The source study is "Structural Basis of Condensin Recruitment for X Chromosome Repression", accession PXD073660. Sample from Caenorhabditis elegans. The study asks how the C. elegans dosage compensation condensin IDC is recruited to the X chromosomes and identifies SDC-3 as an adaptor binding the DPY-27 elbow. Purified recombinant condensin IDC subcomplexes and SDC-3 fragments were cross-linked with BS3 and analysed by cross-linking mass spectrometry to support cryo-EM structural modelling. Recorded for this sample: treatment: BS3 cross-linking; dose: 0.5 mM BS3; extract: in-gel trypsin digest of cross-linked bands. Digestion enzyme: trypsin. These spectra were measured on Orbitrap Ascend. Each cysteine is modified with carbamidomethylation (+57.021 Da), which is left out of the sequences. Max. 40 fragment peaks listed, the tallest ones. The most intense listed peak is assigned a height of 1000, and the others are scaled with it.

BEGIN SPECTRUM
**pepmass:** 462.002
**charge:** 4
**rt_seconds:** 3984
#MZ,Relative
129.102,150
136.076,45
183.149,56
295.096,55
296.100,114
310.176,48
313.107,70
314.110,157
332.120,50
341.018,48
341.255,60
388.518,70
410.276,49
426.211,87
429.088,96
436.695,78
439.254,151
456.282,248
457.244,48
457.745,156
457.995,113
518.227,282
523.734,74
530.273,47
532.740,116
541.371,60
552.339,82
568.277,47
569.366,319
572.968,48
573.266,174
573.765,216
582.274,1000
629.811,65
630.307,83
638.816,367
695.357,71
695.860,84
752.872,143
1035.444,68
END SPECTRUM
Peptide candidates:
1. KVIDLIVQELAQFYK and a calcium ion in place of two protons (+37.947 Da), position not fixed by the fragments	highly likely
Protein: Condensin complex subunit capg-1 (capg-1, G5EFJ4) | Species: Caenorhabditis elegans
Ion assignments: 582.27 -> y9^2, 638.82 -> y10^2, 569.37 -> b5, 456.28 -> b4, 573.77 -> y9-NH3^2, 573.27 -> y9-H2O^2, 457.75 -> parent-NH3^4, 439.25 -> b4-NH3, 129.10 -> y1-H2O, 752.87 -> y12^2, 532.74 -> y8^2, 458.00 -> parent-NH3^4+i, 695.86 -> y11^2+i, 630.31 -> y10-NH3^2, 552.34 -> b5-NH3, 523.73 -> y8-H2O^2, 695.36 -> y11^2, 629.81 -> y10-H2O^2, 341.26 -> b3, 541.37 -> a5, 310.18 -> y2, 457.24 -> y3, 568.28 -> y4-NH3, 530.27 -> b9-NH3^2, 136.08 -> Imm-Y